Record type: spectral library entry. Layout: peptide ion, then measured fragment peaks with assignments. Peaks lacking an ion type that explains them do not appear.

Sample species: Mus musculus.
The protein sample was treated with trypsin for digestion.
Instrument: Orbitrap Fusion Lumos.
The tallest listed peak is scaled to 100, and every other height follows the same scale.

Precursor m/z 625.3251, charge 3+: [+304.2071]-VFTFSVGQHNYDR
110.07	46	immonium H
120.08	100	immonium F
175.12	31	y1
252.11	7	internal HN
305.22	15	tag ion
352.66	10	y5++
376.29	9	a1
404.29	38	b1
453.21	7	y3
550.23	6	y4-NH3
551.35	38	b2
567.25	21	y4
634.39	19	b3-H2O
652.40	44	b3
704.31	22	y5
781.45	6	b4-H2O
799.47	12	b4
832.38	7	y6
868.49	13	b5-H2O
872.37	7	y7-NH3
886.51	13	b5
889.40	37	y7
988.47	10	y8
1075.50	15	y9
How sure: firm

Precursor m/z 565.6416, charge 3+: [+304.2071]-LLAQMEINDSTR
101.07	27	immonium Q
102.06	17	immonium E
104.05	34	immonium M
158.09	7	y1-NH3
175.12	20	y1
200.10	6	internal AQ
230.08	6	internal ND
259.14	4	y2-NH3
261.09	7	internal ME
276.17	5	y2
305.22	14	tag ion
363.20	37	y3
390.31	19	a1
418.30	80	b1
478.23	10	y4
503.39	6	a2
531.38	100	b2
574.42	5	a3
575.24	9	y5-NH3
592.27	35	y5
602.42	60	b3
702.49	8	a4
705.36	36	y6
730.48	41	b4
816.39	5	y7-H2O
834.40	24	y7
965.44	16	y8
How sure: firm

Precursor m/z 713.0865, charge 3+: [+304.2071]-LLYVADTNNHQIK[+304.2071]
110.07	100	immonium H
136.08	18	immonium Y
252.11	8	internal NH
266.13	6	internal HQ
305.22	31	tag ion
390.31	13	a1
415.27	7	y4++
418.30	39	b1
451.32	63	y1
531.39	43	b2
564.41	51	y2
666.46	8	a3
675.44	15	y3-NH3
692.47	23	y3
694.45	63	b3
714.88	5	b10-NH3++
793.51	35	b4
829.52	9	y4
864.56	15	b5
979.59	26	b6
1194.67	6	b8
1308.70	8	b9
How sure: firm

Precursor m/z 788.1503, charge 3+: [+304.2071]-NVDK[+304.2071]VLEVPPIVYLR
136.08	56	immonium Y
175.12	51	y1
305.22	52	tag ion
308.20	21	internal PPI
407.27	21	internal VPPI
533.33	21	b4++
582.86	26	b5++
633.35	32	b3
639.41	16	b6++
703.93	28	b7++
760.48	37	y6
774.51	17	internal K[+304.2071]VLE
840.50	27	y7-NH3
857.53	100	y7
956.60	29	y8
1085.65	19	y9
1198.73	30	y10
How sure: firm

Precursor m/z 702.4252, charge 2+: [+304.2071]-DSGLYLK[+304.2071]
136.08	11	immonium Y
305.21	36	tag ion
420.24	57	b1
451.32	100	y1
507.28	13	b2
564.30	43	b3
564.41	43	y2
649.39	54	a4
677.38	82	b4
727.47	38	y3
812.45	22	a5
840.44	82	b5
897.57	15	y5
925.54	10	a6
935.52	7	b6-H2O
953.53	36	b6
984.61	21	y6
How sure: firm